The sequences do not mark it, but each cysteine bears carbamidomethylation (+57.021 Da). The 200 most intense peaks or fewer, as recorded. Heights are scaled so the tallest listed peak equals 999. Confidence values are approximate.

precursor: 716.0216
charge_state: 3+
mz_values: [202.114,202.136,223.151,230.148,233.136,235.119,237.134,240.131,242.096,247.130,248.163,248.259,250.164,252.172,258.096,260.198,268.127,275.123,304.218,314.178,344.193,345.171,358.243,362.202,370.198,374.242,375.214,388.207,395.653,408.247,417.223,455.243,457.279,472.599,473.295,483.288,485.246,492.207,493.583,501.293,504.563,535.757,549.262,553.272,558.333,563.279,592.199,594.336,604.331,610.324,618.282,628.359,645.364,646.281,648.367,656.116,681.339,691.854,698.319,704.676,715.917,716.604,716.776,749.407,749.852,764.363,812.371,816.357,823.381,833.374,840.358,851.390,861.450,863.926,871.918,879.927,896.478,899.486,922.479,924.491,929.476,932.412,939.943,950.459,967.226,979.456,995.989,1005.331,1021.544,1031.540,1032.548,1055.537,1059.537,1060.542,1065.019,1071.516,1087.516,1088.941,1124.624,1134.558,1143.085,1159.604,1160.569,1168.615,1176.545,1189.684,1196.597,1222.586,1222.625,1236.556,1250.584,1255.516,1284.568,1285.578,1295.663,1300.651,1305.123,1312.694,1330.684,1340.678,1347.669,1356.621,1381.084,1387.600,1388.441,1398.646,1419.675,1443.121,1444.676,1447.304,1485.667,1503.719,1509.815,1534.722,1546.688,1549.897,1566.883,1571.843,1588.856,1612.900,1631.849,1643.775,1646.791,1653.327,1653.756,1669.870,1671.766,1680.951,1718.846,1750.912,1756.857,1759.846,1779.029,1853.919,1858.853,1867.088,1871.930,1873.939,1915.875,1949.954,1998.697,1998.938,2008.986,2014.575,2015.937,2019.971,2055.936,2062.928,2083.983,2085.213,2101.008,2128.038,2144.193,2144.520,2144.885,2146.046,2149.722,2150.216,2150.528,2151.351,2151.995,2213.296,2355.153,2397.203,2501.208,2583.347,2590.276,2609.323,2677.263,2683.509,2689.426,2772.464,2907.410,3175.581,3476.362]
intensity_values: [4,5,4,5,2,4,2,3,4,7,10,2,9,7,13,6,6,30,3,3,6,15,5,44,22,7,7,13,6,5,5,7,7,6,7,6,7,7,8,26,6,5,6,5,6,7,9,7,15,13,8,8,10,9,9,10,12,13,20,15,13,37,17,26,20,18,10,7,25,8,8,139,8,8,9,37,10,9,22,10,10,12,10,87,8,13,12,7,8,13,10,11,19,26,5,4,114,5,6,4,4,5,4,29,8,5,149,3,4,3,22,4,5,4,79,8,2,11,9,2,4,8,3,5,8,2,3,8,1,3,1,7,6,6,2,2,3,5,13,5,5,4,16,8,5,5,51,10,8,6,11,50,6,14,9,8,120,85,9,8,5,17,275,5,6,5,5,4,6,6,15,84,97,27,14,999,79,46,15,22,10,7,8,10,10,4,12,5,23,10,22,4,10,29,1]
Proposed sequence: HHLLFTFYHVSCEINTK, 99%
PTMs: only the fixed ones
Calculated monoisotopic mass: 2145.0466 Da
Explained intensity: 60%
Observed mass: 2145.043 Da
Fragment assignments:
2146.046 precursor+
2008.986 y16+
1196.597 b9+
851.390 y7+
1871.930 y15+
1087.516 y9+
950.459 y8+
1295.663 b10+
1671.766 b13+
362.202 y3+
879.927 y14++
275.123 b2+
749.407 b6+
501.293 b4+
823.381 y13++
1250.584 y10+
370.198 b3-H2O+
749.852 y12++
1059.537 b8+
764.363 y6+
604.331 y5+
345.171 y3-NH3+
1853.919 y15-H2O+
691.854 b11++
1031.540 a8+
388.207 b3+
995.989 y16-H2O++
248.163 y2+
1032.548 a8+ 13C
896.478 b7+
648.367 b5+
833.374 y7-H2O+
473.295 a4+
247.130 a2+
374.242 internal LLF
457.279 y4-H2O+
344.193 y3-H2O+
1653.756 b13-H2O+
230.148 y2-H2O+
1643.775 a13+
237.134 internal HV

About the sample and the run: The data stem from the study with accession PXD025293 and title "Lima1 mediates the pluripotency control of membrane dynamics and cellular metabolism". The sample material stems from Mus musculus. Sample conditions: treatment: proximity-dependent biotinylation of Lima1 interactors; extract: anti-biotin antibody enrichment of biotinylated peptides. Peptides were generated by digestion with trypsin. The experiment used timsTOF Pro as its mass spectrometer. Multiply charged fragments may be listed at their singly charged m/z, since the data were charge-deconvoluted.